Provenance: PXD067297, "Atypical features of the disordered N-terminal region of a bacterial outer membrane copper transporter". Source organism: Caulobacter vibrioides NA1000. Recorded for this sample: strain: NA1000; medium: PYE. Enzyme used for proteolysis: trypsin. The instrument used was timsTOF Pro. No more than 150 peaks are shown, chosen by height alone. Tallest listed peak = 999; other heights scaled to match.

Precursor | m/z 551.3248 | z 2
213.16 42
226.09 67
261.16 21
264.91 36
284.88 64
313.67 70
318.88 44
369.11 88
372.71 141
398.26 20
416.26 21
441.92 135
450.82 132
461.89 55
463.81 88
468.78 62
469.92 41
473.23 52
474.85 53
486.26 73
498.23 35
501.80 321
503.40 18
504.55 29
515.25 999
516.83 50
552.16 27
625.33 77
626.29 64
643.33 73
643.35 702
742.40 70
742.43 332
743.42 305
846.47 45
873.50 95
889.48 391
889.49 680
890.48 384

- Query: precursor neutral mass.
  First m/z − 1.00728, then × 2: 1100.635 Da.

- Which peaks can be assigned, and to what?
  515.25 [y4] | 643.35 [y5] | 889.49 [y7] | 742.43 [y6] | 501.80 [y8++] | 743.42 [y6 isotope] | 625.33 [y5-H2O] | 213.16 [b2] | 498.23 [y4-NH3] | 261.16 [int. LF]

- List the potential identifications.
  1) VLFVKPNER - 0.99

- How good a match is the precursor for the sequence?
  The theoretical value, m/z 551.3244, yields a relative error of +0.7 ppm.

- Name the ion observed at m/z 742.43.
  The ion y6 gives the peak at m/z 742.43; it corresponds to the last 6 residues (VKPNER), charge 1+.